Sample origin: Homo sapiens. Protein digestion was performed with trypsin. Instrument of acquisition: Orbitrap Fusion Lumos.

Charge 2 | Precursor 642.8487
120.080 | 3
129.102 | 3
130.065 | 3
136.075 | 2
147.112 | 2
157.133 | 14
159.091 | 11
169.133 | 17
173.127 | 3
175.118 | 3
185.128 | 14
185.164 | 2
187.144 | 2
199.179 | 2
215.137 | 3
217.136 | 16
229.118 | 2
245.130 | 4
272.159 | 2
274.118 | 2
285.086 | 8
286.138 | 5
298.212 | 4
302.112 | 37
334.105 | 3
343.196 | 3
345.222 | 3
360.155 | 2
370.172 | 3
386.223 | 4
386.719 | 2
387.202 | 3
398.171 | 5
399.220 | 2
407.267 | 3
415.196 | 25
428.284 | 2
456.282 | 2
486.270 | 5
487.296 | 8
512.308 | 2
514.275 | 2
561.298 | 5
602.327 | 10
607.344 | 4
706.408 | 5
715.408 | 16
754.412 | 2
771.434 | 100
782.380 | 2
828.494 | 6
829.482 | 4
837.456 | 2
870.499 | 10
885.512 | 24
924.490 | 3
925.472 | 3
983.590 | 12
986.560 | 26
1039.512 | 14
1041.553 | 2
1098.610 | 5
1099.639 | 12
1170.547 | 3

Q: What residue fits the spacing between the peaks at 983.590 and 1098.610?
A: The difference is 115.020, which corresponds to aspartate (D), residue mass 115.027.

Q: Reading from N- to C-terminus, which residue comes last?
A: Arginine, i.e. R.

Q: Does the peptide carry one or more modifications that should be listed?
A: Negative.

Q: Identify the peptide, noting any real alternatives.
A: WDLVPLSELGR (prob. 0.99)

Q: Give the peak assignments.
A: {"y1": 175.118, "y3": 345.222, "y5": 561.298, "y7": 771.434, "y7++": 386.223, "y8": 870.499, "y9": 983.590, "y10": 1098.610, "b2": 302.112, "b3": 415.196, "y7-NH3": 754.412, "a2": 274.118, "a3": 387.202, "internal DL": 229.118, "W immonium": 159.091}
Further peaks fit a co-eluting peptide: ALLTGLLDLQAR [z=2] - b2 185.128, b3 298.212, b5 456.282, y4 487.296, y5 602.327, y6 715.408, y7 828.494, y8 885.512, y9 986.560, y10 1099.639